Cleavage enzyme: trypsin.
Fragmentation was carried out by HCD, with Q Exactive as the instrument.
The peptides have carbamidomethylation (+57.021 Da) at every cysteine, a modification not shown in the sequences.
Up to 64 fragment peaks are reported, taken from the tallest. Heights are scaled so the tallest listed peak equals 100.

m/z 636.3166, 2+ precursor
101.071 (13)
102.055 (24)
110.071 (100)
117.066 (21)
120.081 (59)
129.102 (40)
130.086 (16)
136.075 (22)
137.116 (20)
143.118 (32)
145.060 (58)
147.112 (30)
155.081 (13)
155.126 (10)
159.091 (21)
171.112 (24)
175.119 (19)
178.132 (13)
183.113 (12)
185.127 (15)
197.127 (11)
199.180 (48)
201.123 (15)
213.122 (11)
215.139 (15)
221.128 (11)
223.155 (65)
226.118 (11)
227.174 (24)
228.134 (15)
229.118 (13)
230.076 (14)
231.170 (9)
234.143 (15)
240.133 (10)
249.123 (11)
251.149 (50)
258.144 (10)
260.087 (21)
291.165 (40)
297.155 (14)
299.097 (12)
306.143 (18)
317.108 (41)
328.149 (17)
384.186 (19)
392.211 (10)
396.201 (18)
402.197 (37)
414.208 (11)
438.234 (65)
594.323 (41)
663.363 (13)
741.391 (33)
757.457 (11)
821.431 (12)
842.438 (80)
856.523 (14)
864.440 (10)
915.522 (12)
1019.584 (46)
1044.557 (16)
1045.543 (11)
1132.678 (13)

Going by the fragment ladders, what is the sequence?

The neutral mass is 1270.619 Da for the 2+ precursor at m/z 636.3166.

y fragments, read from the C-terminus, starting with one water and one proton (19.018):
y1 147.112: +128.094 = K
y2 234.143: +87.031 = S
y3 291.165: +57.022 = G
y4 438.234: +147.069 = F
y(n) 594.323: +156.089 = a gap, perhaps R, or G + V
y(n) 741.391: +147.068 = F
y(n) 842.438: +101.047 = T
From the last y ion up to MH+: 429.19 = a gap, not read here

Beginning at a proton (1.007), read the b ions from the N-terminus:
b2 145.060: +144.053 = a gap, perhaps G + S
b3 260.087: +115.027 = D
b4 317.108: +57.021 = G

b 317.108 plus y 842.438 differs from the neutral mass plus two protons by 113.09 = L/I

From these steps alone: {144.053}DGLTF{156.089}FGSK. I and L are not distinguished.

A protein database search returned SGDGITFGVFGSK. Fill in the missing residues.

144.053: SG, 144.053 by calculation
156.089: GV, 156.090 by calculation
Calculated mass 1270.619 Da; observed 1270.619 Da.

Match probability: 0.99
Assigned peaks: a(2) = 117.066, immonium F = 120.081, y(1)-H2O = 129.102, y(1)-NH3 = 130.086, b(2) = 145.060, y(1) = 147.112, internal-GDG = 230.076, y(2) = 234.143, b(3) = 260.087, y(3) = 291.165, b(4)-H2O = 299.097, internal-TFG = 306.143, b(4) = 317.108, y(4) = 438.234, y(6) = 594.323, y(7) = 741.391, y(8) = 842.438